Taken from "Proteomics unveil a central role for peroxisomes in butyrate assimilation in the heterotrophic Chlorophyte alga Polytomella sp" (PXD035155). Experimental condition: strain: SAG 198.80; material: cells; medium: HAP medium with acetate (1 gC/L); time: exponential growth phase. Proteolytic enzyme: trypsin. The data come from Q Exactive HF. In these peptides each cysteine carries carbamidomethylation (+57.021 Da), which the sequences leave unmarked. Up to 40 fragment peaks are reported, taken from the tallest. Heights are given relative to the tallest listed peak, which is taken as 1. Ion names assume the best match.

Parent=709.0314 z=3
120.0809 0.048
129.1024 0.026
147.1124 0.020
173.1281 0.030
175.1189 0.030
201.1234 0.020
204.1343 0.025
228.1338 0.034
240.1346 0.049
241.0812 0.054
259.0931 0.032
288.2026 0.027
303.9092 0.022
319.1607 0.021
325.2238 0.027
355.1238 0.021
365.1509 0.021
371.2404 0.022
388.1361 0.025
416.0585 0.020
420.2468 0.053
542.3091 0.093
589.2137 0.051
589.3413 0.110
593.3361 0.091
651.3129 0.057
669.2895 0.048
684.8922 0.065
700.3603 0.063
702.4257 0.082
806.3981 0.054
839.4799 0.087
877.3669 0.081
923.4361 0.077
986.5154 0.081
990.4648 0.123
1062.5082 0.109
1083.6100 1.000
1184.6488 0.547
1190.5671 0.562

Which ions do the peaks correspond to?
1083.6100 y9 | 1184.6488 y10 | 589.3413 y5 | 542.3091 y9(2+) | 839.4799 y7 | 702.4257 y6 | 684.8922 y12(2+) | 241.0812 b2-H2O | 420.2468 y7(2+) | 589.2137 b5 | 240.1346 internal-PAA | 120.0809 Imm-F | 259.0931 b2 | 175.1189 y1 | 388.1361 b3 | 371.2404 y3

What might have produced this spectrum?
[Acetyl]-SEENSPAAITPFHLAFPVR
Conf.: secure
Could also be: none in contention

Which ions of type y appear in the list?
y1, y3, y5, y6, y7, y9, y10 and y12.

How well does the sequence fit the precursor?
The calculated m/z comes out at 709.0286, for an error of +3.9 ppm.

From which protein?
VOC domain-containing protein (PPAR00522_LOCUS1553, A0A7S0UNN6, Polytomella parva), residues 2 to 20.

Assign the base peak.
Ion y9 is the peak at m/z 1083.6100: the last 9 residues (PFHLAFPVR), charge 1+.